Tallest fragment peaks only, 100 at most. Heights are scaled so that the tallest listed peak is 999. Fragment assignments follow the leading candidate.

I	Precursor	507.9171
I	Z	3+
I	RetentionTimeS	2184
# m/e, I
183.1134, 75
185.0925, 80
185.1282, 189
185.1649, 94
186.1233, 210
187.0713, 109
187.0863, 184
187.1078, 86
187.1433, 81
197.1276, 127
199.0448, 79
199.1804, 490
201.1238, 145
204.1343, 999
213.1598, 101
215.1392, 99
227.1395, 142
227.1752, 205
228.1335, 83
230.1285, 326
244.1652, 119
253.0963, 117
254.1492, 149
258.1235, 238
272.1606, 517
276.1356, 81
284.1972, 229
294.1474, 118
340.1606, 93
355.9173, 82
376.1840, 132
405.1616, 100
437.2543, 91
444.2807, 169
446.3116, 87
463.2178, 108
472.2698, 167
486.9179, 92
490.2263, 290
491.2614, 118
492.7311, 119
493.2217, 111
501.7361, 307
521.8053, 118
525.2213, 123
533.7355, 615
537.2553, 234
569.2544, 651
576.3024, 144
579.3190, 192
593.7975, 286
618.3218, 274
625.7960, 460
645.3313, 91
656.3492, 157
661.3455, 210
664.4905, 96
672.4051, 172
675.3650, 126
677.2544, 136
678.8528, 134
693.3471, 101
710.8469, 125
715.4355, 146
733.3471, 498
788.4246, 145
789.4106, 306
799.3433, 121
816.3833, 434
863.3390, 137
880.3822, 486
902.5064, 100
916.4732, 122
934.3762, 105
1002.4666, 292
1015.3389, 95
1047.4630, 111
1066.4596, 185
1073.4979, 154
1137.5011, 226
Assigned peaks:
186.12  y2-H2O
187.11  y2-NH3
204.13  y2
244.17  a3
254.15  b3-H2O
272.16  b3
284.20  int(GLL)
376.18  y4
405.16  int(AWM[Oxidation])
490.23  y5
501.74  y9-CH4SO^2
525.22  y9-NH3^2
533.74  y9^2
537.26  y10-CH4SO^2
569.25  y10^2
593.80  y11-CH4SO^2
618.32  y6
625.80  y11^2
678.85  y13-CH4SO^2
710.85  y13^2
733.35  y7
816.38  y8-CH4SO
880.38  y8
1002.47  y9-CH4SO
1066.46  y9
1073.50  y10-CH4SO
1137.50  y10
Peptide call: TGLLAWM[Oxidation]DKNGDGK, 99%
PTMs: oxidation on M7
Elemental formula: C65H104N18O22S
Calculated mass: 1520.7293 Da
Intensity explained: 53%
Bonds covered: 10 of 13
Taxon: Chlorobaculum tepidum

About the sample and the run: Sample species: Chlorobaculum tepidum TLS. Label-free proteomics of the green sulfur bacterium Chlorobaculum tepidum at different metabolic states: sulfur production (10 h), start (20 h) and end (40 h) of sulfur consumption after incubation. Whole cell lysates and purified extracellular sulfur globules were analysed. Sample conditions: material: extracellular sulfur globules; time: 20 hours post incubation. Digested with trypsin. Frag. method: HCD.